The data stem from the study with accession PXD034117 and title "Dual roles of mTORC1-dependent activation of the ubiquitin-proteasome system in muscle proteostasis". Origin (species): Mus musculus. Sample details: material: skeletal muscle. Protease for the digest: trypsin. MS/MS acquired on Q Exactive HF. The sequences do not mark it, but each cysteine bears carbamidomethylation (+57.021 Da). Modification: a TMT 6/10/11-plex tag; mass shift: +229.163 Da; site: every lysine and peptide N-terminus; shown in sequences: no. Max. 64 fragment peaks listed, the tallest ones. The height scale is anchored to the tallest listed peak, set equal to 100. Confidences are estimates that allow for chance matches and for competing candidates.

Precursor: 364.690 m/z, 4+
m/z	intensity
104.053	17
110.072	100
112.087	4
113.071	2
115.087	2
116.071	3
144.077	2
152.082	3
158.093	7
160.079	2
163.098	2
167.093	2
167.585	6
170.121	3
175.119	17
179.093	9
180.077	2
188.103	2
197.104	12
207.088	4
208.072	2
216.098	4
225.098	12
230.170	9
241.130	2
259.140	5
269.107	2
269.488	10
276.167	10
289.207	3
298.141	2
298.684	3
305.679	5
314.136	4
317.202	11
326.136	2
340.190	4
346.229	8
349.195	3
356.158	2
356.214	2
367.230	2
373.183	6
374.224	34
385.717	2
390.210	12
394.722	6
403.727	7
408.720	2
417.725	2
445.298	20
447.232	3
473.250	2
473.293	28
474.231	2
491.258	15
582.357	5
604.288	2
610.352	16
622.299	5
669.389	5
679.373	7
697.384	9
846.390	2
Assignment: SGVHSHMTNTR (high, 99%)
Modified residues: only the fixed ones
Theoretical neutral mass: 1454.7251 Da
Share of listed intensity explained: 83%
Fragment annotation: 104.053 imm. M | 110.072 imm. H | 112.087 imm. R-17 | 158.093 y1-17 | 175.119 y1 | 188.103 int(TN-28) | 197.104 int(HS-28) | 207.088 int(HS-18) | 216.098 int(TN) | 225.098 int(HS) | 230.170 intact tag | 259.140 y2-17 | 269.107 int(HM) | 276.167 y2 | 289.207 a1 | 305.679 b4(2+) | 317.202 b1 | 340.190 b5-18(2+) | 346.229 a2 | 349.195 b5(2+) | 356.214 b2-18 | 373.183 y3-17 | 374.224 b2 | 390.210 y3 | 408.720 b6-18(2+) | 417.725 b6(2+) | 445.298 a3 | 473.250 y4-18 | 473.293 b3 | 474.231 y4-17 | 491.258 y4 | 582.357 a4 | 604.288 y5-18 | 610.352 b4 | 622.299 y5 | 669.389 a5 | 679.373 b5-18 | 697.384 b5 | 846.390 y7